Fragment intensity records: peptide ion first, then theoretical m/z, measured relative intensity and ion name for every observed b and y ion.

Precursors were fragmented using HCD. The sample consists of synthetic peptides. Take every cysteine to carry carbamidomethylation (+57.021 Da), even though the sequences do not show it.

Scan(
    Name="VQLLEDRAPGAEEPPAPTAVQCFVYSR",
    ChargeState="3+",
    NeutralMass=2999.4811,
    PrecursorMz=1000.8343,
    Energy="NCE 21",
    peaks=[
    (796.898, 100, "y14(2+)"),
    (1408.707, 25, "b13"),
    (664.327, 18, "y11(2+)"),
    (837.428, 14, "b16(2+)"),
    (1327.646, 13, "y11"),
    (704.857, 11, "b13(2+)"),
    (925.510, 9, "b8"),
    (753.383, 8, "b14(2+)"),
    (228.134, 6, "b2"),
    (1038.496, 5, "y19(2+)"),
    (425.214, 5, "y3"),
    (1495.736, 4, "y13"),
    (959.440, 4, "y7"),
    (341.218, 3, "b3"),
    (1592.789, 3, "y14"),
    (1279.664, 3, "b12"),
    (640.336, 3, "b12(2+)"),
    (1673.849, 3, "b16"),
    (1387.184, 3, "y25(2+)"),
    (801.910, 3, "b15(2+)"),
    (831.382, 3, "y6"),
    (1058.509, 2, "y8"),
    (262.151, 2, "y2"),
    (861.419, 2, "y15(2+)"),
    (748.372, 2, "y13(2+)"),
    (1150.621, 2, "b11"),
    (1330.642, 2, "y24(2+)"),
    (1021.531, 2, "b20(2+)"),
    (971.997, 2, "b19(2+)"),
    (524.283, 1, "y4"),
    (854.473, 1, "b7"),
    (454.302, 1, "b4"),
    (1129.546, 1, "y9"),
    (1274.100, 1, "y23(2+)"),
    (1288.644, 1, "b24(2+)"),
    (671.351, 1, "y5"),
    (575.814, 1, "b11(2+)"),
    (1022.563, 1, "b9"),
    (1398.683, 1, "y12"),
    (480.224, 1, "y7(2+)"),
    (961.459, 1, "y17(2+)"),
    (1230.594, 1, "y10"),
    (1085.561, 1, "b21(2+)"),
    (1209.579, 1, "y22(2+)"),
    (175.119, 1, "y1"),
    (583.345, 1, "b5"),
    (936.479, 1, "b18(2+)"),
    (925.941, 1, "y16(2+)"),
    (1152.066, 1, "y21(2+)"),
    (698.372, 1, "b6"),
    (1165.576, 1, "b22(2+)"),
    (1074.015, 1, "y20(2+)"),
    (885.955, 1, "b17(2+)"),
    (1079.584, 1, "b10"),
    (1505.759, 1, "b14"),
    (1370.176, 1, "b25(2+)"),
    (1239.110, 1, "b23(2+)"),
    (699.845, 1, "y12(2+)"),
    (511.785, 1, "b9(2+)"),
    (1721.832, 1, "y15"),
    (1413.692, 1, "b26(2+)"),
    (529.758, 1, "y8(2+)"),
    (540.296, 1, "b10(2+)"),
    (565.277, 1, "y9(2+)"),
    (416.195, 1, "y6(2+)")
]
)

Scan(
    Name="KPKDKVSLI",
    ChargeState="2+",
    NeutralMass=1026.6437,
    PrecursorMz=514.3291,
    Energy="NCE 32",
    peaks=[
    (899.556, 100, "y8"),
    (448.782, 94, "b8(2+)"),
    (450.282, 53, "y8(2+)"),
    (226.155, 40, "b2"),
    (802.503, 34, "y7"),
    (696.440, 28, "b6"),
    (245.186, 28, "y2"),
    (783.472, 24, "b7"),
    (469.277, 21, "b4"),
    (132.102, 18, "y1"),
    (674.408, 17, "y6"),
    (896.556, 14, "b8"),
    (392.240, 10, "b7(2+)"),
    (597.372, 9, "b5"),
    (559.381, 7, "y5"),
    (332.218, 6, "y3"),
    (401.755, 6, "y7(2+)"),
    (354.250, 5, "b3"),
    (348.724, 5, "b6(2+)"),
    (299.190, 2, "b5(2+)")
]
)

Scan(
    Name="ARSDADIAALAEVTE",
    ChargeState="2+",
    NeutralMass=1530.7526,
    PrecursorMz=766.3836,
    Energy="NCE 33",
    peaks=[
    (871.427, 100, "b9"),
    (1184.591, 72, "b12"),
    (436.217, 70, "b9(2+)"),
    (249.108, 69, "y2"),
    (492.759, 43, "b10(2+)"),
    (984.511, 40, "b10"),
    (400.698, 37, "b8(2+)"),
    (800.390, 29, "b8"),
    (616.269, 27, "b6"),
    (1055.548, 26, "b11"),
    (148.060, 25, "y1"),
    (528.278, 18, "b11(2+)"),
    (1283.659, 15, "b13"),
    (729.353, 14, "b7"),
    (430.204, 7, "b4"),
    (365.180, 6, "b7(2+)"),
    (348.177, 6, "y3"),
    (692.857, 5, "b14(2+)"),
    (501.242, 3, "b5"),
    (548.256, 2, "y5"),
    (592.799, 2, "b12(2+)"),
    (315.178, 2, "b3"),
    (661.340, 2, "y6"),
    (477.219, 2, "y4")
]
)

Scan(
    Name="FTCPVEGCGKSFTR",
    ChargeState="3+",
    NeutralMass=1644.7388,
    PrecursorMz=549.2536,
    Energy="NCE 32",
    peaks=[
    (619.303, 100, "y11(2+)"),
    (699.319, 30, "y12(2+)"),
    (570.777, 19, "y10(2+)"),
    (521.243, 18, "y9(2+)"),
    (1041.478, 17, "y9"),
    (912.436, 14, "y8"),
    (456.721, 10, "y8(2+)"),
    (249.123, 9, "b2"),
    (510.267, 9, "y4"),
    (695.383, 6, "y6"),
    (1140.547, 4, "y10"),
    (749.842, 4, "y13(2+)"),
    (175.119, 3, "y1"),
    (1237.599, 3, "y11"),
    (855.414, 3, "y7"),
    (423.235, 2, "y3"),
    (409.154, 2, "b3"),
    (638.362, 2, "y5"),
    (276.167, 2, "y2"),
    (428.211, 1, "y7(2+)"),
    (348.195, 1, "y6(2+)"),
    (319.685, 1, "y5(2+)"),
    (605.275, 1, "b5"),
    (1223.518, 1, "b11")
]
)

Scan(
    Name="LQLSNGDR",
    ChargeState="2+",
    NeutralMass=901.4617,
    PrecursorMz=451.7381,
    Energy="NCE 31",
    peaks=[
    (661.326, 100, "y6"),
    (548.242, 42, "y5"),
    (242.150, 37, "b2"),
    (175.119, 13, "y1"),
    (789.385, 9, "y7"),
    (461.210, 7, "y4"),
    (347.167, 5, "y3"),
    (355.234, 1, "b3"),
    (274.625, 1, "y5(2+)"),
    (290.146, 1, "y2"),
    (395.196, 1, "y7(2+)"),
    (331.167, 1, "y6(2+)")
]
)

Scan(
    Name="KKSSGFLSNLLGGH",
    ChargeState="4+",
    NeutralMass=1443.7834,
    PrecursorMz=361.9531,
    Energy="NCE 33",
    peaks=[
    (156.077, 100, "y1"),
    (270.120, 71, "y3"),
    (383.204, 32, "y4"),
    (213.098, 21, "y2"),
    (635.351, 13, "b6"),
    (129.102, 6, "b2(2+)"),
    (475.259, 6, "b9(2+)"),
    (318.179, 6, "b6(2+)"),
    (748.435, 5, "b7"),
    (374.721, 5, "b7(2+)"),
    (949.510, 4, "b9"),
    (835.467, 3, "b8"),
    (418.237, 3, "b8(2+)"),
    (257.197, 3, "b2"),
    (496.288, 2, "y5"),
    (192.106, 2, "y4(2+)"),
    (488.283, 2, "b5"),
    (344.229, 1, "b3"),
    (431.261, 1, "b4"),
    (479.261, 1, "y9(2+)"),
    (248.648, 1, "y5(2+)"),
    (610.331, 1, "y6"),
    (216.134, 1, "b4(2+)")
]
)

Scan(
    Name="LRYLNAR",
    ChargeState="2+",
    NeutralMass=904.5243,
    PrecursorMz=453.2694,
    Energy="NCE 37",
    peaks=[
    (636.346, 100, "y5"),
    (175.119, 48, "y1"),
    (660.383, 37, "b5"),
    (473.283, 28, "y4"),
    (270.192, 22, "b2"),
    (360.199, 16, "y3"),
    (546.340, 16, "b4"),
    (396.727, 13, "y6(2+)"),
    (731.420, 12, "b6"),
    (246.156, 10, "y2"),
    (433.256, 10, "b3"),
    (366.214, 2, "b6(2+)"),
    (330.695, 2, "b5(2+)")
]
)

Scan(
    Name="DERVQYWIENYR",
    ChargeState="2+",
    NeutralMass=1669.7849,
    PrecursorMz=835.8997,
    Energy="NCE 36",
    peaks=[
    (778.386, 100, "y11(2+)"),
    (175.119, 25, "y1"),
    (1043.495, 24, "y7"),
    (452.225, 21, "y3"),
    (880.431, 21, "y6"),
    (713.865, 18, "y10(2+)"),
    (1171.553, 15, "y8"),
    (694.352, 15, "y5"),
    (1270.621, 12, "y9"),
    (1219.574, 12, "b9"),
    (977.448, 11, "b7"),
    (401.178, 11, "b3"),
    (245.077, 10, "b2"),
    (581.268, 10, "y4"),
    (791.368, 5, "b6"),
    (1333.617, 4, "b10"),
    (1090.532, 3, "b8"),
    (628.305, 3, "b5")
]
)

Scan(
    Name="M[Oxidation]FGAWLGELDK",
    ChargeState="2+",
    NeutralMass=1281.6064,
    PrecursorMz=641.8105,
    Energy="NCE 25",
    peaks=[
    (988.510, 100, "y9"),
    (561.288, 83, "y5"),
    (295.111, 80, "b2"),
    (860.451, 60, "y7"),
    (674.372, 54, "y6"),
    (352.133, 42, "b3"),
    (423.170, 41, "b4"),
    (931.488, 25, "y8"),
    (375.224, 19, "y3"),
    (262.140, 18, "y2"),
    (609.249, 17, "b5"),
    (1135.578, 14, "y10"),
    (722.333, 14, "b6"),
    (147.113, 10, "y1"),
    (504.266, 7, "y4"),
    (908.397, 4, "b8"),
    (1021.481, 3, "b9"),
    (430.729, 2, "y7(2+)"),
    (779.354, 2, "b7"),
    (568.293, 2, "y10(2+)"),
    (494.759, 1, "y9(2+)"),
    (466.248, 1, "y8(2+)")
]
)

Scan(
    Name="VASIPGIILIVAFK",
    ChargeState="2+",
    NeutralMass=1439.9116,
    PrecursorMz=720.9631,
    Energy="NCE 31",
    peaks=[
    (258.145, 100, "b3"),
    (1070.697, 86, "y10"),
    (171.113, 61, "b2"),
    (464.287, 20, "y4"),
    (535.852, 20, "y10(2+)"),
    (147.113, 19, "y1"),
    (803.539, 9, "y7"),
    (371.229, 9, "b4"),
    (577.371, 8, "y5"),
    (294.181, 7, "y2"),
    (365.218, 6, "y3"),
    (690.455, 6, "y6"),
    (973.644, 6, "y9")
]
)

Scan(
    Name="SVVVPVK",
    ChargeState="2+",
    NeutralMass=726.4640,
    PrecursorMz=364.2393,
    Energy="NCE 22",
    peaks=[
    (541.371, 100, "y5"),
    (343.234, 46, "y3"),
    (187.108, 31, "b2"),
    (442.302, 16, "y4"),
    (286.176, 5, "b3"),
    (147.113, 3, "y1"),
    (320.723, 2, "y6(2+)"),
    (640.439, 1, "y6"),
    (271.189, 1, "y5(2+)"),
    (385.245, 1, "b4"),
    (246.181, 1, "y2"),
    (482.297, 1, "b5")
]
)